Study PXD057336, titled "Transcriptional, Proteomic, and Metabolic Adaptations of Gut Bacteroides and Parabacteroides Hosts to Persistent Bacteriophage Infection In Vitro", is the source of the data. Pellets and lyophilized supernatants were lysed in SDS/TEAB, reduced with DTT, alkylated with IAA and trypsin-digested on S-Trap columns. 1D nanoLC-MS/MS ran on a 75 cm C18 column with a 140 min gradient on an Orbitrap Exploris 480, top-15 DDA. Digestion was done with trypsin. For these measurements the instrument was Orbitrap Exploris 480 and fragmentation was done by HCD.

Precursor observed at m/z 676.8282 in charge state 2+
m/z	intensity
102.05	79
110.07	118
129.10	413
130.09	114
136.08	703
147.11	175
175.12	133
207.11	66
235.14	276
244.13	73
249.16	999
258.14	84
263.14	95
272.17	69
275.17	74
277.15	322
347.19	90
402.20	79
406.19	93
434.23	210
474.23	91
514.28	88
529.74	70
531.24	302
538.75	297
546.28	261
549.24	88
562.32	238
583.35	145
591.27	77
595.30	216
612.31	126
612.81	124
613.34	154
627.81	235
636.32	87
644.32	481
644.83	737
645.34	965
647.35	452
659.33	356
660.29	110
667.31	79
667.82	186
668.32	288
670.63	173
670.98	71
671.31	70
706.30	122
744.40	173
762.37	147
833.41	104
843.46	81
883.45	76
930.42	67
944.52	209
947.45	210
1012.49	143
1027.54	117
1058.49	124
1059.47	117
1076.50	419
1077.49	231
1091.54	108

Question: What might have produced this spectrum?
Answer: YIENADPM(+15.99)KQK
Confidence: confident, 99%

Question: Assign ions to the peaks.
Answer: y1 at 147.11, y2 at 275.17, y5 at 647.35, y6 at 762.37, y7 at 833.41, y8 at 947.45, y8++ at 474.23, y9 at 1076.50, y9++ at 538.75, y10++ at 595.30, b2 at 277.15, b3 at 406.19, b5 at 591.27, b6 at 706.30, y1-H2O at 129.10, y1-NH3 at 130.09, y2-NH3 at 258.14, y8-CH4SO at 883.45, y8-NH3 at 930.42, y9-CH4SO at 1012.49, y9-H2O at 1058.49, y9-NH3 at 1059.47, y9-H2O++ at 529.74, b9-NH3++ at 531.24, a2 at 249.16, p-CH4SO++ at 644.83, p-H2O++ at 667.82, p-NH3++ at 668.32, immonium E at 102.05, immonium Y at 136.08